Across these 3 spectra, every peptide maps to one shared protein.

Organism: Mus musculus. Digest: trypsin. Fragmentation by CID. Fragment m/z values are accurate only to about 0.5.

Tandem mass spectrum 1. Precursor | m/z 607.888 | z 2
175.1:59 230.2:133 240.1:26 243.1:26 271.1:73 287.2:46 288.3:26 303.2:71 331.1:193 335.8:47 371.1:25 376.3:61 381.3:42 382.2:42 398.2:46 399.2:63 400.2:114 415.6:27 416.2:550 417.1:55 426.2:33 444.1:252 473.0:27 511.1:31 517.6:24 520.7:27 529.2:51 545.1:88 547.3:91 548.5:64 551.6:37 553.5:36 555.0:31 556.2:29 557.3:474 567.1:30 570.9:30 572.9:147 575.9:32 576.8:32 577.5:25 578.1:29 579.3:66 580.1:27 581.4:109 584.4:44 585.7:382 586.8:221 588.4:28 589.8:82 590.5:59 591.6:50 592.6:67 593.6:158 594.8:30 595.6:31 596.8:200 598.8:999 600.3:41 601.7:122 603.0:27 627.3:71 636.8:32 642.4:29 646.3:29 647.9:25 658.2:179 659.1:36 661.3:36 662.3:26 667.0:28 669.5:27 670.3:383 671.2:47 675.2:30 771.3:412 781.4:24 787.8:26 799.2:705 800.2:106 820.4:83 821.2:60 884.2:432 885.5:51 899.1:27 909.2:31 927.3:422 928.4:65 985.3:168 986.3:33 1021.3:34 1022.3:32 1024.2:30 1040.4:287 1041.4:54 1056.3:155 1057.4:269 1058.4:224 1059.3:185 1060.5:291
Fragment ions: y4 (545.1); y5 +L (658.2); y6 +I (771.3); y7 +I (884.2); b1 +[TMT6plex]-T (331.1); b2 +I (444.1); b3 +I (557.3); b4 +L (670.3); b5 +E (799.2); b6 +Q (927.3); b7 +L (1040.4); b2-H2O (426.2); b5-H2O (781.4); a3 (529.2); y3 or a2 (416.2); prec-H2O++ (598.8); y5 isotope (659.1); b4 isotope (671.2); b5 isotope (800.2); b6 isotope (928.4); b7 isotope (1041.4)
Hits:
#1 [TMT6plex]-TIILEQLR (near certain)

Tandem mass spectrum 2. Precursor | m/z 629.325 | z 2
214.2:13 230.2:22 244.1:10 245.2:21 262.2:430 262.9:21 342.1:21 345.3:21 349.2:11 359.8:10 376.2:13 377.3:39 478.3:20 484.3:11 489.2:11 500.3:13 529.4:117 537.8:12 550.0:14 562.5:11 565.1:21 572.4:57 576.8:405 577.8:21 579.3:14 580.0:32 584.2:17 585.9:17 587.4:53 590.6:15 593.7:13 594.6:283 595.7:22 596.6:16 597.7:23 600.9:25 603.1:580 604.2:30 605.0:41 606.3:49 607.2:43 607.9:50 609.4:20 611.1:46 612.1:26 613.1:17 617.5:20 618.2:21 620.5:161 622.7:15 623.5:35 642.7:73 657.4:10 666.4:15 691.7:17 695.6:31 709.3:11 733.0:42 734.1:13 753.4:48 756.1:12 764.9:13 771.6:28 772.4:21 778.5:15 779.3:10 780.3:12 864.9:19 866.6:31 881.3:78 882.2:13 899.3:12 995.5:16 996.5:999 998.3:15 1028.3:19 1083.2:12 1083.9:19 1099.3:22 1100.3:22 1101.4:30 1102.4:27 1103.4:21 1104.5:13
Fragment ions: y2 +SR (262.2); b2 +[TMT6plex]-FT (478.3); b3 +Q (606.3); b4 +F (753.4); b6 +QD (996.5); y2-NH3 (245.2); prec-H2O++ (620.5)
Hits:
#1 [TMT6plex]-FTQFQDSR (near certain)

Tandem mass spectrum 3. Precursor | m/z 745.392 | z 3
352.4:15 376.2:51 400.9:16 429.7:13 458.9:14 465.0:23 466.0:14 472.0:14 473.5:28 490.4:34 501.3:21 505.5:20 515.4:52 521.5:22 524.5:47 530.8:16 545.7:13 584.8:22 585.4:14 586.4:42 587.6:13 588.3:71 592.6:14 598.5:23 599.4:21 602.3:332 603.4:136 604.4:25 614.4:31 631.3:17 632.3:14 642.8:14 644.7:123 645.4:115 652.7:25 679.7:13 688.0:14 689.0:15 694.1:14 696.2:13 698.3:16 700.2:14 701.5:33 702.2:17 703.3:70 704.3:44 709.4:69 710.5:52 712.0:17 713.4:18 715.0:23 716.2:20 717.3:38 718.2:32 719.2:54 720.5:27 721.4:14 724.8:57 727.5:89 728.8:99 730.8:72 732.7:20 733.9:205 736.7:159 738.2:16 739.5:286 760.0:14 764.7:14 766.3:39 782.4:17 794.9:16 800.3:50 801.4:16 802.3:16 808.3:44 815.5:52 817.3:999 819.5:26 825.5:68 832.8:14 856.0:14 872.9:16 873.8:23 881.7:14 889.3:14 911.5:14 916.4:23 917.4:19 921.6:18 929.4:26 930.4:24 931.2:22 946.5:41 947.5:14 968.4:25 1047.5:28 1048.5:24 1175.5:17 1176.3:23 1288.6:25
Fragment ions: y1 +K[TMT6plex] (376.2); y3 +PE (602.3); y4 +T (703.3); y6 +QD (946.5); b6 (916.4); b7 +M (1047.5); b8++ +Q (588.3); b9 +L (1288.6); b9++ (644.7); b12++ +QDT (817.3); prec-H2O+++ (739.5); y3 isotope (603.4); y6 isotope (947.5)
Hits:
#1 [TMT6plex]-DLEEVTMQLQDTPEK[TMT6plex] (near certain)

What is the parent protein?
Gamma-aminobutyric acid type B receptor subunit 2 (Gabbr2, Q80T41).

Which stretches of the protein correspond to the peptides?
FTQFQDSR (427-434), TIILEQLR (467-474), DLEEVTMQLQDTPEK (807-821).

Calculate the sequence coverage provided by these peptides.
3% of the sequence (31 out of 940 residues).